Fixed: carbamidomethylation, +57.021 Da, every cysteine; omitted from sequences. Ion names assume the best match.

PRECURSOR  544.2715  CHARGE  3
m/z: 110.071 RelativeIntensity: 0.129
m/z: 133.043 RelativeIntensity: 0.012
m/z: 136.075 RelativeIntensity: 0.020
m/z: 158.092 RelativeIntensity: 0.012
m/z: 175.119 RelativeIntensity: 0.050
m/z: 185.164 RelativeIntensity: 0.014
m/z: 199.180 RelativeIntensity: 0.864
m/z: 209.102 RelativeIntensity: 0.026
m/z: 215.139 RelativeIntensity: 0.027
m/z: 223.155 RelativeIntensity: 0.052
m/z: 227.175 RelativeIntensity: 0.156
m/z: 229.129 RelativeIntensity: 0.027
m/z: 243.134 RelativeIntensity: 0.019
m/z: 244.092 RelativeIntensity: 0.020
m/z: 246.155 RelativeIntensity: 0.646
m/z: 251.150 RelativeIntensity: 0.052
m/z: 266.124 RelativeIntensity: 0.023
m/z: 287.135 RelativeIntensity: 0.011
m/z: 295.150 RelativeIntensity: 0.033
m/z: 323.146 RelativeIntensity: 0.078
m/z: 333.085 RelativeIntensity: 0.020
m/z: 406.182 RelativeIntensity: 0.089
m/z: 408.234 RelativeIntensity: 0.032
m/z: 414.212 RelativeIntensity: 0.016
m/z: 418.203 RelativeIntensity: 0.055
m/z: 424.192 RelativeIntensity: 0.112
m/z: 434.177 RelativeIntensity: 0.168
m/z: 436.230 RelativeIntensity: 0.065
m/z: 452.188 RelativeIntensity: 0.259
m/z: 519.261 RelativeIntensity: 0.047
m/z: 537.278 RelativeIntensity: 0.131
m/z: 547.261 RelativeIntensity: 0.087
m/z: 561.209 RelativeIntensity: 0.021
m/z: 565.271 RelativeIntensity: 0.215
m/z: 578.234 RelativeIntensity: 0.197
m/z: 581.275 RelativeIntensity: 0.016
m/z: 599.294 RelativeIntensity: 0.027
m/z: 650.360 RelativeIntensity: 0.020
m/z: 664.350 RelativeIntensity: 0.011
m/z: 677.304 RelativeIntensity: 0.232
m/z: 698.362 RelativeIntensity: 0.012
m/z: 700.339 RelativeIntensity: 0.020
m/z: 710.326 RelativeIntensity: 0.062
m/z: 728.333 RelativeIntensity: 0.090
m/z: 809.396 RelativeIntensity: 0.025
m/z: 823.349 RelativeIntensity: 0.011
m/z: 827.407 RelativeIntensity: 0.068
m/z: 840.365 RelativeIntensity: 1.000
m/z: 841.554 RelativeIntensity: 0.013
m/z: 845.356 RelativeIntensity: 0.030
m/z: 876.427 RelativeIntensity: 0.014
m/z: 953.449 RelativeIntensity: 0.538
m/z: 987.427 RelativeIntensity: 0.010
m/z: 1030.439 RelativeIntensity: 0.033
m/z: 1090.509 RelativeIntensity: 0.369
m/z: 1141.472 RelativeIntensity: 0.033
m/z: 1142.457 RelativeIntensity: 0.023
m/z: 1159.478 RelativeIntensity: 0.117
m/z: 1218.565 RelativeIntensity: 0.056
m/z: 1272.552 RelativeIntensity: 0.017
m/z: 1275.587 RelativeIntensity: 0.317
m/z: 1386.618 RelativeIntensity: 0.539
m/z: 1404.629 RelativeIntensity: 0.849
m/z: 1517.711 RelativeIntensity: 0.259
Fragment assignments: {"175.119": "y1", "246.155": "y2", "418.203": "y4", "578.234": "y5", "677.304": "y6", "840.365": "y7", "953.449": "y8", "1090.509": "y9", "581.275": "y10^2", "1218.565": "y11", "1275.587": "y12", "1404.629": "y13", "1517.711": "y14", "227.175": "b2", "158.092": "y1-NH3", "229.129": "y2-NH3", "561.209": "y5-NH3", "1386.618": "y13-H2O", "199.180": "a2", "209.102": "internal AH", "215.139": "internal IE-CO", "223.155": "internal HI-CO", "243.134": "internal IE", "244.092": "internal EGG", "251.150": "internal HI", "266.124": "internal GAH", "323.146": "internal GGAH", "333.085": "internal CGD", "414.212": "internal HIY", "110.071": "Imm-H", "133.043": "Imm-C(cam)", "136.075": "Imm-Y"}
Possible peptides: {"LIEGGAHIYVCGDAR": "high"}
Chemical formula: C70H111N21O22S; Calculated mass: 1629.7933 Da; Error: -0.4 ppm; Bonds covered: 13 of 14; Residues the ladder does not order: G12-D13

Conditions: Peptides were produced with trypsin as the protease. The experiment used Orbitrap Fusion Lumos as its mass spectrometer.